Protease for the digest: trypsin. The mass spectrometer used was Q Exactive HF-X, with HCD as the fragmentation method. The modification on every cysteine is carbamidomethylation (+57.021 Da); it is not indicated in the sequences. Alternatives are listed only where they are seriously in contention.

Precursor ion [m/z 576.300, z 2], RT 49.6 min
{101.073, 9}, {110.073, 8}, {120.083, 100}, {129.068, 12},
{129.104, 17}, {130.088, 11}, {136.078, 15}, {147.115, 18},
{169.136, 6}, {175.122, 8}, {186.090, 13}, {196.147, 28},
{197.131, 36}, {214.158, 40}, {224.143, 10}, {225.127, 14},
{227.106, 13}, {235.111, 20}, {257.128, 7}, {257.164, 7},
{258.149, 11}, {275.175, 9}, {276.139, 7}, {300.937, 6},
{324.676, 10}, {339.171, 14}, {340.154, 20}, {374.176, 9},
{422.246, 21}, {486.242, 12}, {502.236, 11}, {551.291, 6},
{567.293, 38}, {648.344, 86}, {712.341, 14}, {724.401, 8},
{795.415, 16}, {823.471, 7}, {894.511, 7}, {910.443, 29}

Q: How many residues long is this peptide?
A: Residues: 9.

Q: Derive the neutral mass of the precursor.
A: 1150.585 Da, calculated as (m/z − 1.00728) × 2.

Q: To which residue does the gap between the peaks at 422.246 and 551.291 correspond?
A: That is a gap of 129.045, so it matches glutamate (E) (residue mass 129.043).

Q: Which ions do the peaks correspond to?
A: 101.073 a1, 120.083 imm F, 129.104 y1-H2O, 130.088 y1-NH3, 147.115 y1, 214.158 a2, 224.143 b2-H2O, 225.127 b2-NH3, 227.106 PE internal, 257.164 y2-H2O, 258.149 y2-NH3, 275.175 y2, 276.139 FQ internal, 324.676 y5²⁺, 339.171 b3-H2O, 340.154 b3-NH3, 374.176 FPE internal, 422.246 y3, 486.242 b4-H2O, 502.236 PEFQ internal, 551.291 y4, 567.293 precursor-H2O²⁺, 648.344 y5, 712.341 b6-H2O, 795.415 y6, 910.443 y7

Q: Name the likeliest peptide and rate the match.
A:
1) QIDFPEFQK (0.99)

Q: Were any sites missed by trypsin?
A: None were missed.

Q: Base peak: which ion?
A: That peak, m/z 120.083, is imm F: the immonium ion of phenylalanine.

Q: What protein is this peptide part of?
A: YhaN AAA domain-containing protein (CNY62_03330, A0A1D2LVH4, Brochothrix thermosphacta), residues 16 to 24; it is shared, with other genes numbering 1.